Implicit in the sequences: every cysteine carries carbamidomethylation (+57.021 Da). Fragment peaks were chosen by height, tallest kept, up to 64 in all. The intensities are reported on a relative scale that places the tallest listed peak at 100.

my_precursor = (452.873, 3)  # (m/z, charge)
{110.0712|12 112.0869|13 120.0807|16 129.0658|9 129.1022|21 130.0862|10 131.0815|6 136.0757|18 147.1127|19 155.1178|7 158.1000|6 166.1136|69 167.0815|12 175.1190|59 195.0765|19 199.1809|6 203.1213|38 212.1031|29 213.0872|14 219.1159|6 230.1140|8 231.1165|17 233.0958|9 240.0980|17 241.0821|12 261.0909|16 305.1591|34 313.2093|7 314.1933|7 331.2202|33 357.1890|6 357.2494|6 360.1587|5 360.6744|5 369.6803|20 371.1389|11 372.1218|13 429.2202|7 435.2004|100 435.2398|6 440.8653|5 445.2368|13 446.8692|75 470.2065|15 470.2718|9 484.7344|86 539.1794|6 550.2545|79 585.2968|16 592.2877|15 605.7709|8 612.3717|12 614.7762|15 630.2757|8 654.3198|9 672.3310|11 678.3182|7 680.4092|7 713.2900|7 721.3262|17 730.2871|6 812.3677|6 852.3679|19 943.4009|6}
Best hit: QEMVMEYDRR [near certain, 99%]
Matched intensity: 73% | Bond coverage: 8 of 9 | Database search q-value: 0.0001 | Species: Dehalobacter restrictus | Neutral mass: 1355.597 Da | Order taken from the database: Y7-D8
Identified fragments: 112.0869: imm(R-NH3), 136.0757: imm(Y), 166.1136: y2++, 175.1190: y1, 203.1213: internal MV-CO, 230.1140: a2, 231.1165: internal MV, 233.0958: internal EM-CO, 240.0980: b2-H2O, 241.0821: b2-NH3, 261.0909: internal EM, 305.1591: y4++, 313.2093: y2-H2O, 314.1933: y2-NH3, 331.2202: y2, 360.1587: internal EMV, 360.6744: y5-H2O++, 369.6803: y5++, 371.1389: b3-H2O, 372.1218: b3-NH3, 429.2202: y3-NH3, 435.2004: y6++, 446.8692: parent-H2O+++, 470.2065: b4-H2O, 484.7344: y7++, 539.1794: internal MEYD, 550.2545: y8++, 592.2877: y4-NH3, 605.7709: y9-H2O++, 614.7762: y9++, 721.3262: y5-NH3, 730.2871: b6-H2O, 852.3679: y6-NH3

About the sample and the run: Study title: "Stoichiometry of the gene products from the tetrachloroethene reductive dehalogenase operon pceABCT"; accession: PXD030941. The biological material was derived from Dehalobacter restrictus. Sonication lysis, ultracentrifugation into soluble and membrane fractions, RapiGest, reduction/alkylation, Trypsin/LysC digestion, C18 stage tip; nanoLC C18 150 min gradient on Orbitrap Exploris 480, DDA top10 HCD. The sample was digested using trypsin. Acquisition: HCD on Orbitrap Exploris 480.